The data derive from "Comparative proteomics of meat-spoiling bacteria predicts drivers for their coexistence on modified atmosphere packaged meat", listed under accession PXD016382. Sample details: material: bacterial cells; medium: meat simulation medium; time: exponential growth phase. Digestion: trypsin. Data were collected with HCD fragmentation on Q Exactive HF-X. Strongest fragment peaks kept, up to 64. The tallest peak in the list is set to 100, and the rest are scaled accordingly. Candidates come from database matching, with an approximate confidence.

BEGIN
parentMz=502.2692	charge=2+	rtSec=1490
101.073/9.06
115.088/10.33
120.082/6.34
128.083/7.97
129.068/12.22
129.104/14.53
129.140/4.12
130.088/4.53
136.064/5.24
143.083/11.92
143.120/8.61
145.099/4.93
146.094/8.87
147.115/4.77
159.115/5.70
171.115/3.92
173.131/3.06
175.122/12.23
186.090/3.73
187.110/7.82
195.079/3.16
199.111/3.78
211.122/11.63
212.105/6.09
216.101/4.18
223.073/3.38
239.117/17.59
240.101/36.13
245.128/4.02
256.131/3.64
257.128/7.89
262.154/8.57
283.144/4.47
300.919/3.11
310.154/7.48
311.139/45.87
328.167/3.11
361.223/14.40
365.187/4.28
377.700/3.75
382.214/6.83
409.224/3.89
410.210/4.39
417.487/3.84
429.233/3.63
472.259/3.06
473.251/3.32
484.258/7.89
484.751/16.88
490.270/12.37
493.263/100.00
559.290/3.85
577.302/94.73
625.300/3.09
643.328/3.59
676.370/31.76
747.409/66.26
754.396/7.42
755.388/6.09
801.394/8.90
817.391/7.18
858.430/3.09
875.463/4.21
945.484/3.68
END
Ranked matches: {"QQAVSEVSR": "99%"}
PTMs: none | Chemical formula: C40H70N14O16 | Theoretical neutral mass: 1002.5094 Da | Precursor mass error: +14.4 ppm | Explained intensity: 69% | Cleavages seen: 8 of 8 | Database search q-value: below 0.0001 | Neutral mass: 1002.524 Da | Residues the ladder does not order: none
Peak annotations:
a1: 101.073
int(AV-28): 143.120
int(VS-28): 159.115
int(AV): 171.115
y1: 175.122
int(VS): 187.110
b2-18: 239.117
b2-17: 240.101
y2-17: 245.128
b2: 257.128
y2: 262.154
b3-18: 310.154
b3-17: 311.139
b3: 328.167
y3: 361.223
b4-18: 409.224
b4-17: 410.210
y8-18^2: 429.233
y4-18: 472.259
y4: 490.270
p-18^2: 493.263
y5-18: 559.290
y5: 577.302
b6-18: 625.300
y6: 676.370
y7: 747.409
y8: 875.463